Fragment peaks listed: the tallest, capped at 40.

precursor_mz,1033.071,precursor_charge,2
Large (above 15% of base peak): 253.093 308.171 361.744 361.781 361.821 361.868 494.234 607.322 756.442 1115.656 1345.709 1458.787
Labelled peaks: y7 (756.44) | y10 (1115.66) | y12 (1345.71) | y13 (1458.79) | b3 (308.17) | b5 (494.23) | b6 (607.32) | internal HD (253.09)
Assignment: AVHDAILDDLVFPNTIVGR
ID confidence: 0.90
Modifications: none; Molecular formula: C93H149N25O28; Protein's organism: Dictyostelium discoideum; Neutral mass: 2064.127 Da; Residues the ladder does not order: A1-H3, D4-A5, L10-F12, P13-R19

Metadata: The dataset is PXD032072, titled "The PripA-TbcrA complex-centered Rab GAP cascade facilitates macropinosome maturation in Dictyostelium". The analysed material came from Dictyostelium discoideum. Proteolysis was carried out with trypsin. The peptide ions were fragmented by HCD; the mass spectrometer was Q Exactive.